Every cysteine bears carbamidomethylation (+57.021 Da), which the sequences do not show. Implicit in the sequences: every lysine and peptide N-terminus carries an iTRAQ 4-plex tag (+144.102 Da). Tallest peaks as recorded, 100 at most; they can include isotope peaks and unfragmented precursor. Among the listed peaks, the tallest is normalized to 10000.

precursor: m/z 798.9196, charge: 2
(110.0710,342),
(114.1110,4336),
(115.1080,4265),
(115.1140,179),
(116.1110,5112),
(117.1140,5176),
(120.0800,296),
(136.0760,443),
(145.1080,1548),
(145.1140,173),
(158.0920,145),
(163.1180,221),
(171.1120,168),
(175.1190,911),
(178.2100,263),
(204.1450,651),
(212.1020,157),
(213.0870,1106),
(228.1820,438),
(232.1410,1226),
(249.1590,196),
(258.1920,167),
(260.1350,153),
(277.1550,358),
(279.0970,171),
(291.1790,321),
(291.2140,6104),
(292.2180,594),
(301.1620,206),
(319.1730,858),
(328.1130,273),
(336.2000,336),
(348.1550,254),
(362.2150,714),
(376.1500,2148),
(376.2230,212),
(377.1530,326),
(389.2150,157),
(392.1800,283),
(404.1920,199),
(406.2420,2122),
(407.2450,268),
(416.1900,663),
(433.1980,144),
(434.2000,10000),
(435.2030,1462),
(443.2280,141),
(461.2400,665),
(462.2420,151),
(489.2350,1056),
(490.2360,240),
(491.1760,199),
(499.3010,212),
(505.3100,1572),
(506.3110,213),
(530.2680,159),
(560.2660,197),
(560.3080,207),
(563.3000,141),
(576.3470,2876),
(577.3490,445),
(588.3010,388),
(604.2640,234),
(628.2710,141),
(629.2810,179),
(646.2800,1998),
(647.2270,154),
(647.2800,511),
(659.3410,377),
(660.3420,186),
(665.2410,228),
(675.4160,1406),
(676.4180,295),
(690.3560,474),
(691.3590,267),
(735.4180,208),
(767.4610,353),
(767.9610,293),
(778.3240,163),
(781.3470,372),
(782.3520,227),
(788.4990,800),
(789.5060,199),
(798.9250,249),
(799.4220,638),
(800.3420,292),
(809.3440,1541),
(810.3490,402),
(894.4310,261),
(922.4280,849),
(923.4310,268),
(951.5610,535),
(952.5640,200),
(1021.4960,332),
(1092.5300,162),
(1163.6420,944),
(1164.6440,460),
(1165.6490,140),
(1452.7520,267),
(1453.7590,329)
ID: SSDPDYLVAVDK
ID confidence: almost certain
Chemical formula: C65[13C]6H113N15[15N]2O24 | Calculated mass: 1595.8286 Da | Intensity explained: 87% | Backbone bonds with an ion: 10 of 11 | Measured neutral mass: 1595.825 Da | Order taken from the database: P4-D5
Explained peaks: 114.1110: reporter, 115.1080: reporter, 115.1140: reporter, 116.1110: reporter, 117.1140: reporter, 136.0760: imm. Y, 145.1080: whole tag, 171.1120: internal VA, 204.1450: a1, 213.0870: internal DP, 232.1410: b1, 249.1590: internal YL-CO, 277.1550: internal YL, 279.0970: internal DY, 291.1790: a2, 291.2140: y1, 292.2180: y1 M+1, 301.1620: b2-H2O, 319.1730: b2, 328.1130: internal DPD, 376.1500: internal PDY, 376.2230: internal YLV, 377.1530: internal PDY M+1, 389.2150: y2-NH3, 392.1800: internal DYL, 406.2420: y2, 407.2450: y2 M+1, 416.1900: b3-H2O, 434.2000: b3, 435.2030: b3 M+1, 489.2350: internal PDYL, 490.2360: internal PDYL M+1, 491.1760: internal DPDY, 505.3100: y3, 506.3110: y3 M+1, 576.3470: y4, 577.3490: y4 M+1, 588.3010: internal PDYLV, 628.2710: b5-H2O, 646.2800: b5, 647.2800: b5 M+1, 659.3410: internal PDYLVA, 660.3420: internal PDYLVA M+1, 675.4160: y5, 676.4180: y5 M+1, 781.3470: a6, 782.3520: a6 M+1, 788.4990: y6, 789.5060: y6 M+1, 798.9250: prec++, 809.3440: b6, 810.3490: b6 M+1, 894.4310: a7, 922.4280: b7, 923.4310: b7 M+1, 951.5610: y7, 952.5640: y7 M+1, 1021.4960: b8, 1092.5300: b9, 1163.6420: y9, 1164.6440: y9 M+1, 1165.6490: y9 M+2

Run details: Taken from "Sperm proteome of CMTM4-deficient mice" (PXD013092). The origin of the sample is Mus musculus. Cmtm4 knockout mice made by CRISPR-Cas9 show male infertility. Sperm proteins from pooled knockout and wild-type mice were compared by iTRAQ-labelled quantitative proteomics. Conditions of this sample: material: sperm; itraq mix: Cmtm4 knockout and wild type. Digestion of the proteins employed trypsin. MS instrument: Q Exactive.